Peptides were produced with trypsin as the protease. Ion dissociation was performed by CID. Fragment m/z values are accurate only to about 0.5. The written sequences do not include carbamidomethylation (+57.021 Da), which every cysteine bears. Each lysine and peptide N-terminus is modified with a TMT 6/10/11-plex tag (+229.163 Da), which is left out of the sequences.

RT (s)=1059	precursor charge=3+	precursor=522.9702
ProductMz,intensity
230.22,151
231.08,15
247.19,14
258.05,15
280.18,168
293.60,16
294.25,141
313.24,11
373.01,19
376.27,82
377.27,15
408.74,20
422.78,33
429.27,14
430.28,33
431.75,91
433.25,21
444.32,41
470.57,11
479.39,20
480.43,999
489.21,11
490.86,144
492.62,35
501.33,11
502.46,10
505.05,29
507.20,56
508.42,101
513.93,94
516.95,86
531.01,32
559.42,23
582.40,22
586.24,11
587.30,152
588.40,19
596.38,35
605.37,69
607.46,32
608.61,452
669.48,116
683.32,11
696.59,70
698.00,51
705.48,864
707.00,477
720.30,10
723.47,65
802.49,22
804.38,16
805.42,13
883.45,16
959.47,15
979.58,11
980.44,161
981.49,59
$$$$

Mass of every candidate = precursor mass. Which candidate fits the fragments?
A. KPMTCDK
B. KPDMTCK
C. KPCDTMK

C, KPCDTMK.

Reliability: 0.99
Matched peaks: 376.27 y1+, 507.20 y2+, 608.61 y3+, 723.47 y4+, 980.44 y6+, 490.86 y6++, 294.25 b1++, 422.78 b3++, 480.43 b4++, 531.01 b5++, 596.38 b6++, 433.25 y5-H2O++, 559.42 a1+, 587.30 b1+ or b6-H2O++, 516.95 p-H2O+++, 377.27 y1+ iso1, 981.49 y6+ iso1